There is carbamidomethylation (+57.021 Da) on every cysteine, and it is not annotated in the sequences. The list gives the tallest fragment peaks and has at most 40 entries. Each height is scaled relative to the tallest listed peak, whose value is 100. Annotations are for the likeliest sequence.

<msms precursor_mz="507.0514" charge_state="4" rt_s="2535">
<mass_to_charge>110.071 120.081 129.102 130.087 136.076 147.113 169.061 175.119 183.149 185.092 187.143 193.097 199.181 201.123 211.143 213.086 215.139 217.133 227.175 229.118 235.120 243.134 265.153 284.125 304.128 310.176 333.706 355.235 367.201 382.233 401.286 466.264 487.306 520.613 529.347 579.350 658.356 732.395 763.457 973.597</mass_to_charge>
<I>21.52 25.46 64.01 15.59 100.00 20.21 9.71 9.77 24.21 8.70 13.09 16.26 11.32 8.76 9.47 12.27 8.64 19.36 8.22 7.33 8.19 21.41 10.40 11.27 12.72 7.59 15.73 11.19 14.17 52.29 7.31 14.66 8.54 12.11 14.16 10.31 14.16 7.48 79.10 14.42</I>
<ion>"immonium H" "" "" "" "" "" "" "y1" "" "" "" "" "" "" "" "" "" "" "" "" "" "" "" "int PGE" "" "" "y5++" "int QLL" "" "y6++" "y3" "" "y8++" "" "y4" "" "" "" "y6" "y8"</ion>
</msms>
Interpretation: LKVVPGETIDPIPHQLLR
Reliability: 0.90
Modifications: none; Molecular formula: C93H157N25O25; Mass error: -0.9 ppm; Precursor neutral mass: 2024.176 Da; Order not fixed by the main ion series: L1-D10, P11-I12

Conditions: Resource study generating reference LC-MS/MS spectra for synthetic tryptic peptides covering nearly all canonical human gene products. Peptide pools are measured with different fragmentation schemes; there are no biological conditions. The fragmentation method was HCD. Sample: chemically synthesised peptides.